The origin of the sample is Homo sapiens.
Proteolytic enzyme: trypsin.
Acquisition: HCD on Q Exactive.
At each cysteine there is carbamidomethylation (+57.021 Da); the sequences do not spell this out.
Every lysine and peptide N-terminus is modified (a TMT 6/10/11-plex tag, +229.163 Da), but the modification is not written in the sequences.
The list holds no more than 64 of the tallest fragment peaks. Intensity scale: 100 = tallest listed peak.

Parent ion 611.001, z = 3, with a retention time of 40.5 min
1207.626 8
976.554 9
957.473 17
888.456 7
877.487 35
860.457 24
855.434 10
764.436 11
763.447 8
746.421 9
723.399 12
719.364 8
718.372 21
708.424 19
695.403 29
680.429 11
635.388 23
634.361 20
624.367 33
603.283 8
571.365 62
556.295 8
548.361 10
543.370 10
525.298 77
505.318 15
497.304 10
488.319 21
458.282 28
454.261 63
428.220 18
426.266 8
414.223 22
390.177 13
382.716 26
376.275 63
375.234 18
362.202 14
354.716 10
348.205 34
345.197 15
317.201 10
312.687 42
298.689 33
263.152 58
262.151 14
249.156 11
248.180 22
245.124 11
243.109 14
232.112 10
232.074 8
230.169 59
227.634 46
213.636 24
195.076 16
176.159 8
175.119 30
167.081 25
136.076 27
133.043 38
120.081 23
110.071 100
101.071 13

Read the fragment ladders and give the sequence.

Precursor m/z 611.001 at 3+ works out to 1829.981 Da neutral mass.

y ions read from the C-terminal end; the starting point is water plus a proton (19.018):
y1 175.119: +156.101 = R
y2 262.151: +87.032 = S
y3 375.234: +113.083 = L/I
y4 488.319: +113.085 = L/I
y5 635.388: +147.069 = F
y6 763.447: +128.059 = Q
y7 877.487: +114.040 = N
y8 976.554: +99.067 = V
y10 1207.626: +231.072 = possibly A + C(+57.02) (order not shown)
Delta mass, final y ion to intact peptide (MH+): 623.36 = a gap (residues unknown)

b ladder, starting at 1.007 for a proton, read from the N-terminus:
b1 317.201: +316.194 = S with the terminal +229.16
b2 454.261: +137.060 = H
b3 525.298: +71.037 = A
b4 624.367: +99.069 = V
b5 695.403: +71.036 = A
b6 855.434: +160.031 = C(+57.02)

Peptide: SHAVACVNQFIISR | calculated mass: 1829.977 Da. These steps cannot tell L from I.

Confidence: firm, 99%
Assigned peaks: 110.071 -> imm. H | 525.298 -> b3 | 454.261 -> b2 | 230.169 -> tag ion | 263.152 -> b3^2+ | 227.634 -> b2^2+ | 312.687 -> b4^2+ | 133.043 -> imm. C(cam) | 877.487 -> y7 | 348.205 -> b5^2+ | 624.367 -> b4 | 175.119 -> y1 | 695.403 -> b5 | 860.457 -> y7-17 | 120.081 -> imm. F | 635.388 -> y5 | 488.319 -> y4 | 375.234 -> y3 | 428.220 -> b6^2+ | 243.109 -> internal NQ | 262.151 -> y2 | 101.071 -> imm. Q | 390.177 -> internal NQF | 245.124 -> y2-17 | 317.201 -> b1 | 497.304 -> a3 | 855.434 -> b6 | 976.554 -> y8 | 746.421 -> y6-17 | 1207.626 -> y10 | 232.074 -> internal AC | 763.447 -> y6 | 426.266 -> a2